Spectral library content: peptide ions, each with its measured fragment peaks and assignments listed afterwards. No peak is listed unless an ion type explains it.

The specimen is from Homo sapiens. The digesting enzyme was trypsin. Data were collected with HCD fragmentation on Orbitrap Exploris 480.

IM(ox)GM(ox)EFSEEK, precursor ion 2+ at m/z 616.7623
(129.102 19) = y1-H2O, (130.086 15) = y1-NH3, (147.113 30) = y1, (197.128 38) = b2-CH4SO, (254.150 5) = b3-CH4SO
(258.145 22) = y2-H2O, (261.127 40) = b2, (276.155 30) = y2, (318.148 10) = b3, (334.105 7) = internal-GM(ox)E
(352.099 7) = internal-M(ox)GM(ox), (364.149 2) = internal-EFS, (387.186 10) = y3-H2O, (401.183 2) = b4-CH4SO, (405.198 10) = y3
(424.154 2) = internal-M(ox)EF, (426.191 2) = y7-CH4SO++, (449.681 3) = y7-NH3++, (458.191 4) = y7++, (465.183 5) = b4
(474.216 3) = y4-H2O, (481.145 5) = internal-M(ox)GM(ox)E, (486.700 4) = y8++, (492.230 34) = y4, (528.221 37) = y9-CH4SO++
(530.228 3) = b5-CH4SO, (551.214 2) = y9-H2O++, (551.707 3) = y9-NH3++, (560.220 22) = y9++, (584.763 26) = parent-CH4SO++
(621.283 2) = y5-H2O, (639.297 33) = y5, (677.297 4) = b6-CH4SO, (750.330 7) = y6-H2O, (764.323 2) = b7-CH4SO
(768.341 32) = y6, (851.376 8) = y7-CH4SO, (893.372 3) = b8-CH4SO, (908.398 95) = y8-CH4SO, (915.384 8) = y7
(954.390 5) = y8-H2O, (972.397 100) = y8, (1055.433 44) = y9-CH4SO, (1101.416 2) = y9-H2O, (1119.431 25) = y9
ID confidence: 99%